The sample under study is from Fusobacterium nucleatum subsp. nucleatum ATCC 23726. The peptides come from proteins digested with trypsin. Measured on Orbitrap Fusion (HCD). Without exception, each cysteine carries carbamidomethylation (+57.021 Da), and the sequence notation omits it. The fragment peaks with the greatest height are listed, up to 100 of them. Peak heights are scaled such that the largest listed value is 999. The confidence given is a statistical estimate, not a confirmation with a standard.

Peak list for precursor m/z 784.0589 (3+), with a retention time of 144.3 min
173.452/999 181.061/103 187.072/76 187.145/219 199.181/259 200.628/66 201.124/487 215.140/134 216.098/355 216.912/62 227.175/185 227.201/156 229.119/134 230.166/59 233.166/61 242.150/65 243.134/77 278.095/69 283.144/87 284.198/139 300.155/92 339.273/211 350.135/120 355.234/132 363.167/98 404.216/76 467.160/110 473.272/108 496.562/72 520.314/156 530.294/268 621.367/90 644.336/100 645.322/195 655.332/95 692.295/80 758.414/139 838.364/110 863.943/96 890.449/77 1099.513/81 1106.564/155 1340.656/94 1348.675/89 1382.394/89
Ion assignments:
201.124: a2
229.119: b2
300.155: int(LEG)
473.272: y4
530.294: y5
645.322: y6
655.332: b6-18
758.414: y7
1340.656: b13-18
1348.675: y13
First choice: DIETTISEILEGGAYIN[+0.9840]GPQTK
Reliability: fairly high
PTMs: deamidation on N17; Monoisotopic mass: 2349.1588 Da; Organism: Fusobacterium nucleatum; Residues the ladder does not order: D1-I2, E3-I9, L10-Y15, P19-K22